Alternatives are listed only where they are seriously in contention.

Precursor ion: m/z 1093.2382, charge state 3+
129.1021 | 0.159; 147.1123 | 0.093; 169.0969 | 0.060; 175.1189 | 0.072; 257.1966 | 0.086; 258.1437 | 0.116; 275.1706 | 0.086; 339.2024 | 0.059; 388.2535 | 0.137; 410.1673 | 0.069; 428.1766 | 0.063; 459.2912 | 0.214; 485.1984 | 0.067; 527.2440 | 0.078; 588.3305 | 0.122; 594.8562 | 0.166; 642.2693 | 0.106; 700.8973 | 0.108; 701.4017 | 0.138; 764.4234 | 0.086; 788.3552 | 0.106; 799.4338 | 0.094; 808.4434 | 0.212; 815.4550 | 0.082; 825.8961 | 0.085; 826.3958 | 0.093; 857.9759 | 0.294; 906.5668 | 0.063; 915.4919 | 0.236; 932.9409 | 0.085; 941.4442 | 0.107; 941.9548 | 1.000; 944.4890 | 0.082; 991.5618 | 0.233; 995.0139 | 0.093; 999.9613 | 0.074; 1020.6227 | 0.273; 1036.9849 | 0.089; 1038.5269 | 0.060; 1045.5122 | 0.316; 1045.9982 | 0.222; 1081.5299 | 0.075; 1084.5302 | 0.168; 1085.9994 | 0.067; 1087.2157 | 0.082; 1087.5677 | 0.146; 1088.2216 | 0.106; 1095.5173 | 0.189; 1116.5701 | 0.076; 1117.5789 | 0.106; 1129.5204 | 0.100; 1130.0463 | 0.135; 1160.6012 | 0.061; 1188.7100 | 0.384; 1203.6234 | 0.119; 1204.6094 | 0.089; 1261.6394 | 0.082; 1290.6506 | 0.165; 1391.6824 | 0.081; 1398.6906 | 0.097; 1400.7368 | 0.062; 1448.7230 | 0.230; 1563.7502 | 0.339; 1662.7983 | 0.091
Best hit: KKPTPIQLNPAPDGSAVN(deam)GTSSAETNLEALQK
Probability correct: 99%
Could also be: none in contention
Monoisotopic mass: 3276.6838 Da
Intensity explained: 58%
Bonds covered: 18 of 31
From protein: Dual specificity mitogen-activated protein kinase kinase 1 (MAP2K1, Q02750)
Location: 4-35
Explained peaks: [(129.1021, "b2++"), (147.1123, "y1"), (169.0969, "int PA"), (257.1966, "b2"), (258.1437, "y2-NH3"), (275.1706, "y2"), (339.2024, "int PIQ"), (388.2535, "y3"), (428.1766, "int PDGSA"), (459.2912, "y4"), (527.2440, "int PDGSAV"), (588.3305, "y5"), (594.8562, "b11++"), (700.8973, "b13++"), (701.4017, "b13++ 13C"), (764.4234, "b15-NH3++"), (799.4338, "b16-H2O++"), (808.4434, "b16++"), (815.4550, "y7"), (857.9759, "b17++"), (906.5668, "b8"), (915.4919, "b18++"), (1020.6227, "b9"), (1036.9849, "y21-NH3++"), (1045.5122, "y21++"), (1087.2157, "prec-H2O+++"), (1087.5677, "prec-NH3+++"), (1116.5701, "y10"), (1129.5204, "y23++"), (1188.7100, "b11"), (1203.6234, "y11"), (1290.6506, "y12"), (1391.6824, "y13"), (1448.7230, "y14"), (1563.7502, "y15"), (1662.7983, "y16")]

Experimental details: Sampled organism(s): Homo sapiens. The digest was prepared with trypsin. Acquired with HCD fragmentation.